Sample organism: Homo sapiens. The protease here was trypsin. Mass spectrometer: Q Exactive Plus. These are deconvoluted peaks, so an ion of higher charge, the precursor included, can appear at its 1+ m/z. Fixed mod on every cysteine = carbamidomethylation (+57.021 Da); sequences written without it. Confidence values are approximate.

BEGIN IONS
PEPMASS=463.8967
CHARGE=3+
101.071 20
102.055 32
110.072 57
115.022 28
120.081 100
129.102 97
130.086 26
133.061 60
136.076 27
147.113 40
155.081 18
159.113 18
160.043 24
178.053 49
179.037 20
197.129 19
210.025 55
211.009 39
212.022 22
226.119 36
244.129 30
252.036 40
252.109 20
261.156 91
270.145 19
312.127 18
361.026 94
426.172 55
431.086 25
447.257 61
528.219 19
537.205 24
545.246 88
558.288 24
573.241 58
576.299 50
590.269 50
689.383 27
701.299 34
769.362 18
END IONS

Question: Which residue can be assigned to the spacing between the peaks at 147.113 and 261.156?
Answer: The step is 114.043; asparagine (N) has residue mass 114.043 and matches it.

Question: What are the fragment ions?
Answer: 147.113 is y1, 261.156 is y2, 447.257 is y4, 576.299 is y5, 689.383 is y6, 312.127 is b3, 426.172 is b4, 573.241 is b5, 701.299 is b6, 129.102 is y1-H2O, 130.086 is y1-NH3, 244.129 is y2-NH3, 558.288 is y5-H2O, 545.246 is a5, 252.109 is int(HN), 101.071 is imm Q, 102.055 is imm E, 110.072 is imm H, 120.081 is imm F

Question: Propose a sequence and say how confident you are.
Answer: SSHNFQLESVNK, probability 0.99

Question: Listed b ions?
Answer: b3, b4, b5 and b6.

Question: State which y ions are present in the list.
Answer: y1, y2, y4, y5 and y6.